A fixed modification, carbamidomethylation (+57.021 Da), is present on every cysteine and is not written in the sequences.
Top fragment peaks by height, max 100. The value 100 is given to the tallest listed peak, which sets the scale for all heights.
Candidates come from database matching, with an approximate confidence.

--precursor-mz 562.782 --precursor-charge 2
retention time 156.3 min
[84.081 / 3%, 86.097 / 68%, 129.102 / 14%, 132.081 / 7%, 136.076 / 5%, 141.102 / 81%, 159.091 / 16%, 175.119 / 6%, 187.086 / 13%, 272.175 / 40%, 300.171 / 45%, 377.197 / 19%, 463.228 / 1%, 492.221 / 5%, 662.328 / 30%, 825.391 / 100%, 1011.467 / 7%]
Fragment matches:
175.119,y1 +R
377.197,y3 +AM
492.221,y4 +D
662.328,y6 +VA
825.391,y7 +Y
1011.467,y8 +W
300.171,b2 +IW
463.228,b3 +Y
272.175,a2
86.097,Imm-L/I
136.076,Imm-Y
159.091,Imm-W
Peptide: IWYVADAMR - 99%
Chemical formula: C52H77N13O13S | Calculated mass: 1123.5485 Da | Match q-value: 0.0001 | Taxon: Pseudomonas putida | Residues whose order the peaks leave open: V4-A5, A7-M8

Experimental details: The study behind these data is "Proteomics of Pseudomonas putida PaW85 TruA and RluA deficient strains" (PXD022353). The biological source of the sample is Pseudomonas putida KT2440. Recorded for this sample: strain: PaW85 (KT2440 isogenic); material: whole cells; genotype: truA deletion; medium: M9 glucose + casamino acids; time: mid-log phase. Protein digestion was performed with trypsin. Spectra from LTQ Orbitrap XL.